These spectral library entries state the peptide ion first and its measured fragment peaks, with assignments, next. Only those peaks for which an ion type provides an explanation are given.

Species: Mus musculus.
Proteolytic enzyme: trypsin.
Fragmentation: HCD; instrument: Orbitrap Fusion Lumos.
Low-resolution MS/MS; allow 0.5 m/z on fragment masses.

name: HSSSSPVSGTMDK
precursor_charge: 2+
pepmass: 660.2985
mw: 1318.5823
mzs: [129.12, 147.11, 197.10, 225.24, 262.14, 393.23, 399.10, 468.15, 486.20, 494.15, 638.34, 651.49, 682.44, 834.46, 835.44, 921.40, 927.51, 1008.53, 1095.52, 1096.44, 1182.62, 1183.58]
intensities: [224, 253, 156, 822, 175, 144, 158, 167, 215, 175, 406, 999, 165, 487, 233, 154, 186, 158, 510, 230, 444, 210]
assignment: ["y1-H2O", "y1", "a2", "b2", "y2", "y3", "b4", "b5-H2O", "b5", "y4", "y6", "precursor-H2O++", "b7", "y8", "y8 iso1", "y9", "b10", "y10", "y11", "y11 iso1", "y12", "y12 iso1"]
Match confidence: confident, 99%